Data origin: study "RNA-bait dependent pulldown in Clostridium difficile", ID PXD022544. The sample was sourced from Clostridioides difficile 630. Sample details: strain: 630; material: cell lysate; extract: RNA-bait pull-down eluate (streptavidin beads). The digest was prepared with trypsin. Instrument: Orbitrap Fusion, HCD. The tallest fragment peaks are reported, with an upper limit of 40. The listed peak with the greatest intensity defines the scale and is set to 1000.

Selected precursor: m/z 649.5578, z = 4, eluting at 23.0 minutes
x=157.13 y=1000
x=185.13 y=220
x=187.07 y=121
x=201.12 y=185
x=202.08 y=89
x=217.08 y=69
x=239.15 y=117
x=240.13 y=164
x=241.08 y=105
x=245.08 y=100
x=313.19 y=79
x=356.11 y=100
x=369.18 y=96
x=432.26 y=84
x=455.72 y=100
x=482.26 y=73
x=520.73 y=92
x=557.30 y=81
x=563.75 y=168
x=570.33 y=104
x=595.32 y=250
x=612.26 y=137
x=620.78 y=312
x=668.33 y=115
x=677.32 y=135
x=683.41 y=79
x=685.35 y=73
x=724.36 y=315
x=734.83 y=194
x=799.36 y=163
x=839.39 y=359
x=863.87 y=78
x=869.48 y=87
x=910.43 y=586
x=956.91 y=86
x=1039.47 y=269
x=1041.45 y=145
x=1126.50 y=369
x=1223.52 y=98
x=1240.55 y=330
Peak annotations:
- a2, 157.13
- b2, 185.13
- GE internal, 187.07
- NS internal, 202.08
- SE internal, 217.08
- ED internal, 245.08
- b3, 313.19
- y3, 432.26
- y7^2+, 455.72
- y9^2+, 563.75
- b5, 570.33
- y4, 595.32
- y10-NH3^2+, 612.26
- y10^2+, 620.78
- y11^2+, 677.32
- b6, 683.41
- y5, 724.36
- y12^2+, 734.83
- y13^2+, 799.36
- y6, 839.39
- y14^2+, 863.87
- b8, 869.48
- y7, 910.43
- y16^2+, 956.91
- y8, 1039.47
- y9, 1126.50
- y10-NH3, 1223.52
- y10, 1240.55
Potential peptides:
- AIQKELGEEEDINSEADEYREK	firm
Modified residues: none
Formula: C108H171N29O45
Backbone bonds with an ion: 16 of 21
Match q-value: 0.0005
Protein: Lon protease (lon, Q180E4)
Location: 242-263
Measured neutral mass: 2594.202 Da
Order not fixed by the main ion series: A1-I2, K4-E5, G7-E8, R20-K22